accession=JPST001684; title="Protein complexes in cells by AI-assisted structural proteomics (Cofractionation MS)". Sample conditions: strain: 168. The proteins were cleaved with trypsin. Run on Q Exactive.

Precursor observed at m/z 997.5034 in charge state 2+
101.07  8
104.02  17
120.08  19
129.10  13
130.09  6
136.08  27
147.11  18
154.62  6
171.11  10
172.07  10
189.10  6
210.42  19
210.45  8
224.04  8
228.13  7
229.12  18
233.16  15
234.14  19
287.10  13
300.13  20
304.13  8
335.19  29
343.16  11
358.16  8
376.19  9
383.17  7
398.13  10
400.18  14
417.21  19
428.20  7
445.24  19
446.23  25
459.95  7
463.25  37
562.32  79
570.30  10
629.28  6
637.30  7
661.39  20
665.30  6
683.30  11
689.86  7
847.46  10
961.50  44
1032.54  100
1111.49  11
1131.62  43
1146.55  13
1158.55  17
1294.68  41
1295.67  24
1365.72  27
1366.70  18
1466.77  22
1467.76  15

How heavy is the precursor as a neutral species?
Take the m/z, subtract 1.00728, multiply what remains by 2, and you get 1992.992 Da.

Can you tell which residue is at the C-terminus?
Lysine, i.e. K.

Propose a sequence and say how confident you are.
LDNGQTAYVANWVVQTSK
Confidence: firm, 99%
Alternative assignments: none

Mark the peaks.
| m/z | ion |
|---|---|
| 101.07 | imm. Q |
| 129.10 | y1-H2O |
| 130.09 | y1-NH3 |
| 136.08 | imm. Y |
| 147.11 | y1 |
| 171.11 | int. VA |
| 172.07 | int. NG |
| 228.13 | int. VQ |
| 229.12 | b2 |
| 234.14 | y2 |
| 287.10 | int. DNG |
| 300.13 | int. NGQ |
| 335.19 | y3 |
| 343.16 | b3 |
| 400.18 | b4 |
| 445.24 | y4-H2O |
| 446.23 | y4-NH3 |
| 463.25 | y4 |
| 562.32 | y5 |
| 629.28 | b6 |
| 661.39 | y6 |
| 683.30 | b7-NH3 |
| 847.46 | y7 |
| 961.50 | y8 |
| 1032.54 | y9 |
| 1131.62 | y10 |
| 1294.68 | y11 |
| 1365.72 | y12 |
| 1466.77 | y13 |